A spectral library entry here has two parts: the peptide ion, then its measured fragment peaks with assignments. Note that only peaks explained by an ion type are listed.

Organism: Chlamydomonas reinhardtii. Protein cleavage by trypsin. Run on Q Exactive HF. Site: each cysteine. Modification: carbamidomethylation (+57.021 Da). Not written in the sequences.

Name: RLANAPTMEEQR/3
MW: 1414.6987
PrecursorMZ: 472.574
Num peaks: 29
158.09 17 y1-NH3
171.11 29 internal PT-CO
175.12 71 y1
199.11 21 internal PT
270.19 24 b2
286.15 55 y2-NH3
303.18 192 y2
341.23 99 b3
353.70 24 b7-H2O^2
397.18 32 y6^2
414.21 41 y3-H2O
427.28 151 a4
432.22 223 y3
438.25 80 b4-NH3
455.27 883 b4
498.32 999 a5
509.29 111 b5-NH3
526.31 906 b5
543.25 134 y4-H2O
561.26 629 y4
675.28 27 y5-NH3
692.30 739 y5
696.42 148 a7
706.40 188 b7-H2O
724.41 182 b7
775.34 133 y6-H2O
793.35 748 y6
872.39 460 y7-H2O
890.40 320 y7
Reliability: 99%